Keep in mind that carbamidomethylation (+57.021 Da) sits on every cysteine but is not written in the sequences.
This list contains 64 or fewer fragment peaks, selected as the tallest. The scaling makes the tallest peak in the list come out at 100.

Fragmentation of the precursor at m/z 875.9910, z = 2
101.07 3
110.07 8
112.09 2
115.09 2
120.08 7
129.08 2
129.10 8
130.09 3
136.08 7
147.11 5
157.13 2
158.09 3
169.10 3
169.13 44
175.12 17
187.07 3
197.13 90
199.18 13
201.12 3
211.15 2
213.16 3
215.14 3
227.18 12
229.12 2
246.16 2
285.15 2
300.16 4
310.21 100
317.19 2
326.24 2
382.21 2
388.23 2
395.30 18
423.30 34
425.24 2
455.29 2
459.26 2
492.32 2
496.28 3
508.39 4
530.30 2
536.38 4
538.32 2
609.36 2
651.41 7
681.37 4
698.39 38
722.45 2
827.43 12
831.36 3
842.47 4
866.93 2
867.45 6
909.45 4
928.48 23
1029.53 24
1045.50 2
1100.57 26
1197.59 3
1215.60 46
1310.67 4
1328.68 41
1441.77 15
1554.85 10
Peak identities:
mz,ion
175.12,y1
246.16,y2
317.19,y3
388.23,y4
459.26,y5
530.30,y6
698.39,y8
827.43,y9
928.48,y10
1029.53,y11
1100.57,y12
1215.60,y13
1328.68,y14
1441.77,y15
1554.85,y16
197.13,b2
310.21,b3
423.30,b4
536.38,b5
651.41,b6
722.45,b7
158.09,y1-NH3
681.37,y8-NH3
1197.59,y13-H2O
1310.67,y14-H2O
169.13,a2
395.30,a4
508.39,a5
169.10,int PA
187.07,int DA
199.18,int LI-CO
201.12,int ID-CO
213.16,int VL
227.18,int LI
229.12,int ID
285.15,int AAAA
300.16,int IDA
326.24,int VLI
382.21,int PAAAA
455.29,int LIID
112.09,imm(R-NH3)
Peptide: PVLIIDATTEPAAAAAAR (very high)
Calculated mass: 1749.9625 Da | Precursor error: +2.8 ppm | Intensity explained: 88% | Bonds covered: 15 of 17 | From protein: N-acetyltransferase YedL (L490_2797, A0ABR4RJM3) | Protein positions: 174-191 | Observed mass: 1749.967 Da

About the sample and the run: Derived from Bordetella bronchiseptica. Recorded for this sample: material: cells; medium: Stainer-Scholte medium. Peptides were produced with trypsin as the protease. Data acquired on Q Exactive.